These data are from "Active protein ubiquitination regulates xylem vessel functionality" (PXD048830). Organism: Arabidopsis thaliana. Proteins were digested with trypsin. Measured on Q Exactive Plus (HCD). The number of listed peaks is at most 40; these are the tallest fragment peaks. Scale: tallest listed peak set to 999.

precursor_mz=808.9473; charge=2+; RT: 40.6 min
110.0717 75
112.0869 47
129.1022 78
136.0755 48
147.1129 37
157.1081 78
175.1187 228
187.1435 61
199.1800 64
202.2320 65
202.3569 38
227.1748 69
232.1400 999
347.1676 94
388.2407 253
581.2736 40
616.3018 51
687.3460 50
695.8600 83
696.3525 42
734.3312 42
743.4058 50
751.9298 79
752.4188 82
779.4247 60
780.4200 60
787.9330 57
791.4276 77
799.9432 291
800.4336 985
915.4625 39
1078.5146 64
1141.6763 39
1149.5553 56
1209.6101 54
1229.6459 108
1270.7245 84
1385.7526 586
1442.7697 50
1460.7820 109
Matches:
1) RLIFAGK[GG]QLEDGR [fairly high, 90%]
Chemical formula: C70H117N23O21; Cleavages seen: 5 of 12; Stretches of unproven order: L2-L9
Fragment matches:
112.0869 → R-NH3 immonium
157.1081 → y1-H2O+
175.1187 → y1+
199.1800 → int. LI-CO
227.1748 → int. LI
232.1400 → y2+
347.1676 → y3+
799.9432 → precursor-H2O++
800.4336 → precursor-NH3++
1141.6763 → b9+
1270.7245 → b10+
1385.7526 → b11+
1442.7697 → b12+
1460.7820 → y12+